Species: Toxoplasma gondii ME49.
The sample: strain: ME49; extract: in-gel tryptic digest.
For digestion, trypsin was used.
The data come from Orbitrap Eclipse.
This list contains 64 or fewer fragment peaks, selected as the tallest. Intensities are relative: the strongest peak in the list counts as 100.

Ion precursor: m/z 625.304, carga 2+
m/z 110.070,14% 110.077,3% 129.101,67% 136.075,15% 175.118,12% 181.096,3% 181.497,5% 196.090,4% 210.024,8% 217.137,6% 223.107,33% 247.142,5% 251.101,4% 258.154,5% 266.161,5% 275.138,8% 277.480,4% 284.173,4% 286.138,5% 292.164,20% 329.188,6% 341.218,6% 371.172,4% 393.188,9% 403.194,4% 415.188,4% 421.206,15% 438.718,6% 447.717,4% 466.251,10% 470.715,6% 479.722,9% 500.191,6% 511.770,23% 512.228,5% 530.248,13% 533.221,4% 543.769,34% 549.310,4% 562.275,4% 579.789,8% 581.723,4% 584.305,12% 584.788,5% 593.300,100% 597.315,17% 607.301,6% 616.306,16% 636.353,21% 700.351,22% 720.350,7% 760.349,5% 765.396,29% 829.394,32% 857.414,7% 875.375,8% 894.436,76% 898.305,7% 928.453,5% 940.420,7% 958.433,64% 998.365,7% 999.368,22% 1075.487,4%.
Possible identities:
1) YKEEGLHAM[Oxidation]R (0.99)
Modifications: oxidation on M9
Calculated mass: 1248.5921 Da
From protein: RNA recognition motif-containing protein (TGME49_268200, A0A125YJ75)
Taxon: Toxoplasma gondii
Residues the ladder does not order: G5-L6
Explained peaks:
110.070	immonium H
136.075	immonium Y
175.118	y1
258.154	y2-CH4SO
275.138	b2-NH3
292.164	b2
393.188	y3
403.194	b3-H2O
421.206	b3
466.251	y4-CH4SO
470.715	y8-H2O++
479.722	y8++
511.770	y9-CH4SO++
530.248	y4
533.221	b4-NH3
543.769	y9++
593.300	precursor-CH4SO++
636.353	y6-CH4SO
700.351	y6
720.350	b6
765.396	y7-CH4SO
829.394	y7
857.414	b7
894.436	y8-CH4SO
928.453	b8
940.420	y8-H2O
958.433	y8
1075.487	b9